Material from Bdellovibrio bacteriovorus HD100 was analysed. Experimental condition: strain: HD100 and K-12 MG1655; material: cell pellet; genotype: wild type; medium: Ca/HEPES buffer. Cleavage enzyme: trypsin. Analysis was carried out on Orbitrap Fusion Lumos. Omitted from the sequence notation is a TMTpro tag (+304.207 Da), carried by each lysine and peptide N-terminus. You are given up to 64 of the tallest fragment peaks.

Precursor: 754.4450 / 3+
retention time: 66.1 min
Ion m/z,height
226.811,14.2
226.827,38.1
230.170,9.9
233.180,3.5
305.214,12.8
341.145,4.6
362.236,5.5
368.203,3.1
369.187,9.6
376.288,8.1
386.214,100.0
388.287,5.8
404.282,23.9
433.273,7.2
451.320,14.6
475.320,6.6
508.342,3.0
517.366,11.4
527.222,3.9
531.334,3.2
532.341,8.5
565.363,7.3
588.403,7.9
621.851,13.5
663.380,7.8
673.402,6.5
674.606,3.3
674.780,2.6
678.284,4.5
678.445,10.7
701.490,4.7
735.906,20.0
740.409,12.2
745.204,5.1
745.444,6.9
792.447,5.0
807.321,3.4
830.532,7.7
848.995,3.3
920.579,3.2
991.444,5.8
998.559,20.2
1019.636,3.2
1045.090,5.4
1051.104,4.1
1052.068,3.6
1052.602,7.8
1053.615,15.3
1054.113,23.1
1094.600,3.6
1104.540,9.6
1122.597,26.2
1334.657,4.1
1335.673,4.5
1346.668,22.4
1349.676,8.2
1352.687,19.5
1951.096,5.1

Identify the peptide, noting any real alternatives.
GFKEGDVEIINK (98%)

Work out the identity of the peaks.
735.906 -> b8++ | 1053.615 -> b4-NH3+ | 451.320 -> y1+ | 621.851 -> b6++ | 305.214 -> whole tag | 678.445 -> y3+ | 565.363 -> y2+ | 362.236 -> b1+ | 792.447 -> b9++ | 848.995 -> b10++ | 1019.636 -> y6+ | 920.579 -> y5+

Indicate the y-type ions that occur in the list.
y1, y2, y3, y5 and y6.

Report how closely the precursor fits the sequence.
Since the calculated m/z is 754.4489, the error works out to -5.2 ppm.